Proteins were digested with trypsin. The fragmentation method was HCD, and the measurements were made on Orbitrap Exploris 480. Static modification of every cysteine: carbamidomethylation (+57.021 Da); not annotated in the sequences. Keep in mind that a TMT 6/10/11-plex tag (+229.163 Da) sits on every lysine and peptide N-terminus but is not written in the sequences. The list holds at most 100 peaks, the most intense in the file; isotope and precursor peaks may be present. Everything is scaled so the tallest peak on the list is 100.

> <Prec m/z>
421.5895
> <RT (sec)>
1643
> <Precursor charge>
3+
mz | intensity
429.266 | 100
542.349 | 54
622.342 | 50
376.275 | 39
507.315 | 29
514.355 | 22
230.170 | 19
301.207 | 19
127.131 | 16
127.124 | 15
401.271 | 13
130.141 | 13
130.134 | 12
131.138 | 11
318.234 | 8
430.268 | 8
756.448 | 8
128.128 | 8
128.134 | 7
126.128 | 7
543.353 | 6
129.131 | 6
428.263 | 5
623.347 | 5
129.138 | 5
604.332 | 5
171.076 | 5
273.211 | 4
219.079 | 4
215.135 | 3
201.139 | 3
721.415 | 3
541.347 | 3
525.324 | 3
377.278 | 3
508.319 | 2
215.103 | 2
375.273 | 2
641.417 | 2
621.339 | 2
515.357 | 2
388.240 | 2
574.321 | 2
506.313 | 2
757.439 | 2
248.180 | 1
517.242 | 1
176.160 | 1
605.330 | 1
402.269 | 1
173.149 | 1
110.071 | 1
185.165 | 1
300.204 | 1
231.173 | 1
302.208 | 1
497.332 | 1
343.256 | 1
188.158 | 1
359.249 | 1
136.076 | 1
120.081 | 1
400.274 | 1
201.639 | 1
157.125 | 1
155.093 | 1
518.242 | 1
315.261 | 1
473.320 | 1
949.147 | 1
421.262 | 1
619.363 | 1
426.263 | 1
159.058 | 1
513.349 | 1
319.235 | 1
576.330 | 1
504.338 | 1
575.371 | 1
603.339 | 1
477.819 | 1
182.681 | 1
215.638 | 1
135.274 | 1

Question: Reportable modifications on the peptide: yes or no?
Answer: The answer is no.

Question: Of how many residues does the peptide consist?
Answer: 7 residues.

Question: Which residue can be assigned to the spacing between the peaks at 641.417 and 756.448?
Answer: Measured gap 115.031 versus residue mass 115.027: a match to aspartate (D).

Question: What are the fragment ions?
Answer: {"126.128": "reporter", "127.124": "reporter", "127.131": "reporter", "128.128": "reporter", "128.134": "reporter", "129.131": "reporter", "129.138": "reporter", "130.134": "reporter", "130.141": "reporter", "131.138": "reporter", "215.103": "internal VD", "230.170": "intact tag", "231.173": "intact tag 13C", "273.211": "a1", "301.207": "b1", "302.208": "b1 13C", "359.249": "y1-NH3", "376.275": "y1", "377.278": "y1 13C", "401.271": "a2", "429.266": "b2", "430.268": "b2 13C", "507.315": "y2", "508.319": "y2 13C", "514.355": "a3", "515.357": "a3 13C", "525.324": "b3-NH3", "542.349": "b3", "543.353": "b3 13C", "604.332": "y3-H2O", "605.330": "y3-H2O 13C", "622.342": "y3", "623.347": "y3 13C", "641.417": "b4", "721.415": "y4", "756.448": "b5"}

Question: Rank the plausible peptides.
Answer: AQLVDMK, 0.99

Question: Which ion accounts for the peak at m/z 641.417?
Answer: For m/z 641.417, the assignment is b4: the first 4 residues (AQLV), charge 1+.

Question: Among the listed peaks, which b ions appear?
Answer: b1, b2, b3, b4 and b5.

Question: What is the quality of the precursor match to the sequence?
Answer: The error is -0.3 ppm relative to the theoretical m/z of 421.5896.